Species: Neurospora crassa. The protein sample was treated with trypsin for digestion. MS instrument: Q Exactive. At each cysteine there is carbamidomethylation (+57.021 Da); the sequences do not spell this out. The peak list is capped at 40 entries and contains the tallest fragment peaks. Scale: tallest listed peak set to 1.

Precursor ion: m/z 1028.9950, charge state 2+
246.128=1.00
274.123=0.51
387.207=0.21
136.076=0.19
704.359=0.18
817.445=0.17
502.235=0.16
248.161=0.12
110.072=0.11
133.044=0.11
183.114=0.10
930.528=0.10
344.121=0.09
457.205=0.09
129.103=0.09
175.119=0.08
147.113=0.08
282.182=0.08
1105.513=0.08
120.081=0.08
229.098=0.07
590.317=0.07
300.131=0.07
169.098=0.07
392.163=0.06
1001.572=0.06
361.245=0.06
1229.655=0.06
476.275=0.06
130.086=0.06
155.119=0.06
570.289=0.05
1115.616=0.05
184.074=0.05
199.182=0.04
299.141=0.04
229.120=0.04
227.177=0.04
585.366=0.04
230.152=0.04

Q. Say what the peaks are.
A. y1 +K (147.113) | y2 +T (248.161) | y3 +I (361.245) | y4 +D (476.275) | y5 +N (590.317) | y6 +N (704.359) | y7 +L (817.445) | y8 +L (930.528) | y9 +A (1001.572) | y10 +N (1115.616) | y11 +N (1229.655) | b2 +CL (274.123) | b3 +L (387.207) | b4 +D (502.235) | y1-H2O (129.103) | y1-NH3 (130.086) | y2-H2O (230.152) | a1 (133.044) | a2 (246.128) | int LL-CO (199.182) | int LL (227.177) | int LD (229.120) | int NNA (300.131) | int NND (344.121) | int LNND (457.205) | imm Y (136.076)

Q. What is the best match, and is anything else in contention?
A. CLLDYYNNALLNNDITK
Probability: 90%

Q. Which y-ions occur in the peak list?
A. y1, y2, y3, y4, y5, y6, y7, y8, y9, y10 and y11.

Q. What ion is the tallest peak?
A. That's a2 at m/z 246.128, in other words the first 2 residues (CL), charge 1+, minus CO.

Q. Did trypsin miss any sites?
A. It has none.